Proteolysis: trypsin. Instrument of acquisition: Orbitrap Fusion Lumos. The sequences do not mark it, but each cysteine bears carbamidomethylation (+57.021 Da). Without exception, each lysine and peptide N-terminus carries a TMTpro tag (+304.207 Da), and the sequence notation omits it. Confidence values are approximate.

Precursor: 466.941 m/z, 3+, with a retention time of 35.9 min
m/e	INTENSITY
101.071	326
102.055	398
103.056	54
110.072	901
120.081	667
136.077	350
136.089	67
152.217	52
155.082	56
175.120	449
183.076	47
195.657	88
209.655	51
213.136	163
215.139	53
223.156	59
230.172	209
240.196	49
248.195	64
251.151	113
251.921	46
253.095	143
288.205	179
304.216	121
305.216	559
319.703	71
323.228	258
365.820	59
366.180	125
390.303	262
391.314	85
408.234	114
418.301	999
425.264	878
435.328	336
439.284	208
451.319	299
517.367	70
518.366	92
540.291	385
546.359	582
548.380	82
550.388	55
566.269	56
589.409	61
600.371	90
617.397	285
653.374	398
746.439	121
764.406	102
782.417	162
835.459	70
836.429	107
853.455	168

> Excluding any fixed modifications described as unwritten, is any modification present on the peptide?
The answer is no.

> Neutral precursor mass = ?
1397.801 Da; that is (m/z − 1.00728) times 3.

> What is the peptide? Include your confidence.
LQAELDHLR
How sure: confident, 99%

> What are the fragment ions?
101.07 [imm. Q], 102.06 [imm. E], 110.07 [imm. H], 175.12 [y1], 213.14 [y3 2+], 223.16 [internal HL-CO], 251.15 [internal HL], 253.10 [internal DH], 288.21 [y2], 305.22 [tag ion], 366.18 [internal LDH], 390.30 [a1], 408.23 [y3-NH3], 418.30 [b1], 425.26 [y3], 518.37 [a2], 540.29 [y4], 546.36 [b2], 600.37 [b3-NH3], 617.40 [b3], 653.37 [y5], 746.44 [b4], 764.41 [y6-H2O], 782.42 [y6], 836.43 [y7-NH3], 853.46 [y7]

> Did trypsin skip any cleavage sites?
No missed cleavages.